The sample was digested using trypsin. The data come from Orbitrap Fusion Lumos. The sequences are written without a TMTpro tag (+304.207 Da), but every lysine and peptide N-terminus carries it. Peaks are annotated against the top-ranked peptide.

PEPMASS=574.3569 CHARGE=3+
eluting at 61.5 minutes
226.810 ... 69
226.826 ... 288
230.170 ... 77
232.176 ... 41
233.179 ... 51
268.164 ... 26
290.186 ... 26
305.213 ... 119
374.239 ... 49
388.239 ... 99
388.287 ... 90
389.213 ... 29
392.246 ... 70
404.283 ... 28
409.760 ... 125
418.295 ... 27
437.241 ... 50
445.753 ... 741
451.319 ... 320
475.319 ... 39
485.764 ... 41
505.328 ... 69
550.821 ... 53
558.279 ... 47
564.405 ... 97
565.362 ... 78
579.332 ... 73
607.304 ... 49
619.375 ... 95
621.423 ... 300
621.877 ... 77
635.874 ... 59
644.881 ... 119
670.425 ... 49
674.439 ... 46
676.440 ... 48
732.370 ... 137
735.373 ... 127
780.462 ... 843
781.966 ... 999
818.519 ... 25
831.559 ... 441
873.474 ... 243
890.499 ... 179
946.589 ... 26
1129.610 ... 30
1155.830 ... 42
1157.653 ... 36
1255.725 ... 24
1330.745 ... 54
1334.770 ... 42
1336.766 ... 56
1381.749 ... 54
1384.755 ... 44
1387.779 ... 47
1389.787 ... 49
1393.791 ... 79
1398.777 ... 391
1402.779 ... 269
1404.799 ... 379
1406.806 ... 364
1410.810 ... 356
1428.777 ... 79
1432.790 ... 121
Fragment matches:
y1 +K: 451.32
y2 +L: 564.41
y3 +G: 621.42
y5 +PL: 831.56
y6 +D: 946.59
b1 +S: 392.25
b2 +L: 505.33
b3 +N: 619.38
b4^2+ +R: 388.24
b5 +D: 890.50
b5^2+: 445.75
b7^2+ +PL: 550.82
b8 +G: 1157.65
b8^2+: 579.33
b9^2+ +L: 635.87
b5-NH3: 873.47
b5-NH3^2+: 437.24
b6-NH3^2+: 485.76
internal-PLG: 268.16
whole tag: 305.21
Suggested sequence: SLNRDPLGLK
Confidence: near certain
Mods: only the fixed ones
Theoretical neutral mass: 1720.0492 Da
Precursor error: -0.2 ppm
Intensity explained: 34%
Bonds covered: 8 of 9
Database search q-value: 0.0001
Measured neutral mass: 1720.049 Da